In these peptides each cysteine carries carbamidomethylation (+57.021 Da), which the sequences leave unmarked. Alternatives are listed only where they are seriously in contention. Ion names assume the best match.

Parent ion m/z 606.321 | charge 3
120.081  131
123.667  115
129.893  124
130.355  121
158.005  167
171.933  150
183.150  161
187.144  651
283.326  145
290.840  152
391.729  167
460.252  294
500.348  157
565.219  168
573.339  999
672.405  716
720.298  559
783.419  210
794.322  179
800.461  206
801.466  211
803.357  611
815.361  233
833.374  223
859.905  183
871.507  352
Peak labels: 187.144 a2; 460.252 y4; 573.339 y5; 672.405 y6; 720.298 b6; 800.461 y7; 801.466 y7+i; 815.361 b7-H2O; 833.374 b7; 871.507 y8
First choice: TINDM[+15.9949]ELLAQVLQGQK - 0.90
Mods: oxidation on M5 | Elemental formula: C77H133N21O27S | Calculated monoisotopic mass: 1815.9400 Da | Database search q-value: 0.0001 | From protein: Uncharacterized protein LOC113503520 (LOC113503520, A0A7E5WKN4) | Protein positions: 231-246 | Protein's organism: Trichoplusia ni | Precursor neutral mass: 1815.941 Da

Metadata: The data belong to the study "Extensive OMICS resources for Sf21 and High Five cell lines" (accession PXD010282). Species in the dataset: Spodoptera frugiperda and Trichoplusia ni. Peptides were produced with trypsin as the protease. Fragments with a clear isotope pattern were recalculated as singly charged ions.